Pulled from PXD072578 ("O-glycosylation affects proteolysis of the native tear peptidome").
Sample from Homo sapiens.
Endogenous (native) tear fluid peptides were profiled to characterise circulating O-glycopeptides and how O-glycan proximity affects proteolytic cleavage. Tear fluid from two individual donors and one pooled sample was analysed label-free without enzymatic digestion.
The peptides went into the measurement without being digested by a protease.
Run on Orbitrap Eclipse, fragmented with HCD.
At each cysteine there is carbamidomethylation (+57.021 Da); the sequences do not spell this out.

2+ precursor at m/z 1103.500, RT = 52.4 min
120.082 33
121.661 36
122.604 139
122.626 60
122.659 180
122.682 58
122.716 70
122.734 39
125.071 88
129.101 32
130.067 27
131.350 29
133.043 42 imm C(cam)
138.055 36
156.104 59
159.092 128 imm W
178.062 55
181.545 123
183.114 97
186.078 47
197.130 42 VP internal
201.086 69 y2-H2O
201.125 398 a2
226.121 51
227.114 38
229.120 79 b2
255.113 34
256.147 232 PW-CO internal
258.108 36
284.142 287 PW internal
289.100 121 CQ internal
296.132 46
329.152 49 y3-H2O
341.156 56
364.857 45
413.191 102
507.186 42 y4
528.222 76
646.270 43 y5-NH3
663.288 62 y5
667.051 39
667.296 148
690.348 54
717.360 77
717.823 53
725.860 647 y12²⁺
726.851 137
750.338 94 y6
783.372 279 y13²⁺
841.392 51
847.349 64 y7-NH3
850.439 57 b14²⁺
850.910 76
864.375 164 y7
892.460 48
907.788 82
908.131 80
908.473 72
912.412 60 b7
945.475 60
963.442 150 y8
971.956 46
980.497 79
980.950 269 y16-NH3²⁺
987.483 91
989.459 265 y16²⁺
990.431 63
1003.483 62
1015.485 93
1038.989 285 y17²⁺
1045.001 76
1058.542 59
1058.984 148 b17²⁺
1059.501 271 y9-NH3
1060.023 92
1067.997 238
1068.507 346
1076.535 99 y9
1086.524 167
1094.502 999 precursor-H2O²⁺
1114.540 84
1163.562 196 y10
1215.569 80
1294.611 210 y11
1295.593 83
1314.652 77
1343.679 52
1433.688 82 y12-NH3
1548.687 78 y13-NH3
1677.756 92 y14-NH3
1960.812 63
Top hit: EVPWEDRMSLVNSRCQEA
ID confidence: high, 99%
Not ruled out: none
Chemical formula: C91H144N28O32S2
Calculated mass: 2204.9943 Da
Explained intensity: 57%
Cleavages seen: 13 of 17
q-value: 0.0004
Stretches of unproven order: P3-E5, C15-E17